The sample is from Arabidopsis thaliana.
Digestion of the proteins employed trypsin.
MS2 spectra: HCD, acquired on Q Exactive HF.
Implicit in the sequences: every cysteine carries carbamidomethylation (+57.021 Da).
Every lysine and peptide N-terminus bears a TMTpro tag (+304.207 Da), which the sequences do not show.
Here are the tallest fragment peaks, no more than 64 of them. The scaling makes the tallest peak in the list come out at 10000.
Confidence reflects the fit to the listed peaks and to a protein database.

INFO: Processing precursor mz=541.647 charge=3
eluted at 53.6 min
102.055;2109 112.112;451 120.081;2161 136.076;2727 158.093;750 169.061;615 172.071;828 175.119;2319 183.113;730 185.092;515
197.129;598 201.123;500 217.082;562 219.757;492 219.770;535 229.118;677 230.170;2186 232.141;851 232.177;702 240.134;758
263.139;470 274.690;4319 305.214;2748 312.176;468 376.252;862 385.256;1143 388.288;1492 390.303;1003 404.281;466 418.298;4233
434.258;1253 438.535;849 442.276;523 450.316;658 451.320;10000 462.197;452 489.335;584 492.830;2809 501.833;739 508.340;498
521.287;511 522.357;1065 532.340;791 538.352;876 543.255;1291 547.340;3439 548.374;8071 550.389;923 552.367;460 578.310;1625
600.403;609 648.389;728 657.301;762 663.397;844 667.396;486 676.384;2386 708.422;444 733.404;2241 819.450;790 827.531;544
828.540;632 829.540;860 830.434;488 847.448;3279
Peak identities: 451.320 -> y1+ +K, 548.374 -> y2+ +P, 274.690 -> y2++, 663.397 -> y3+ +D, 418.298 -> b1+ +L, 547.340 -> b2+ +E, 676.384 -> b3+ +E, 733.404 -> b4+ +G, 847.448 -> b5+ +N, 390.303 -> a1+, 648.389 -> a3+, 819.450 -> a5+, 172.071 -> internal GN, 201.123 -> internal LD-CO, 229.118 -> internal LD, 102.055 -> imm E, 305.214 -> cleaved tag
Proposed peptides:
1. LEEGNLDPK, 0.99
Mods: only the fixed ones | Chemical formula: C59[13C]14H121N13[15N]4O23 | Matched intensity: 53% | Cleavages seen: 8 of 8 | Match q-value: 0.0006 | Neutral mass: 1621.919 Da